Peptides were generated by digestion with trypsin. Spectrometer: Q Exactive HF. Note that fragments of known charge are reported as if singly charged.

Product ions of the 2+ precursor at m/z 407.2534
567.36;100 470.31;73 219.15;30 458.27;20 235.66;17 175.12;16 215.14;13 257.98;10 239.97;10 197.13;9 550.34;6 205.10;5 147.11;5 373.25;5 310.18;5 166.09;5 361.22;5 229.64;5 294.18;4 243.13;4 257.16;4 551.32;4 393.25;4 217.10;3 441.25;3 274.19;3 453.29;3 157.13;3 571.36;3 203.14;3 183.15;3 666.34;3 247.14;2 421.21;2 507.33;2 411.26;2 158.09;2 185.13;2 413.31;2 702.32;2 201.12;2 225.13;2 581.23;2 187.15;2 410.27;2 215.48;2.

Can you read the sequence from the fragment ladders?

For precursor m/z 407.2534 and charge 2+: neutral mass 812.492 Da.

In the y series, reading runs from the C-terminus and begins at water plus a proton (19.018):
y1 175.12: +156.10 = R
y2 274.19: +99.07 = V
y3 373.25: +99.06 = V
y4 470.31: +97.06 = P
y5 567.36: +97.05 = P
Going from the last y ion to the whole peptide (MH+): 246.14 = a gap consistent with F + V

b series read N-terminus first; origin at a proton (1.007):
b2 247.14: +246.13 = a gap consistent with F + V
b4 441.25: +194.11 = perhaps P + P
Final b -> MH+ less water: 354.24 = a gap, left open

Sequence with mass gaps: [246.13]PPVVR.

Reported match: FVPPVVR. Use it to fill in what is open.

246.13 Da is FV, whose residues add up to 246.137.
Total: 812.491 Da calculated, 812.492 Da from the precursor.

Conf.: secure
Peaks accounted for: {"y1": 175.12, "y2": 274.19, "y3": 373.25, "y4": 470.31, "y4^2": 235.66, "y5": 567.36, "b2": 247.14, "b4": 441.25, "y1-17": 158.09, "y2-17": 257.16, "y4-17": 453.29, "y5-17": 550.34, "a2": 219.15, "internal-VP": 197.13, "internal-VPP": 294.18, "internal-VPPV": 393.25}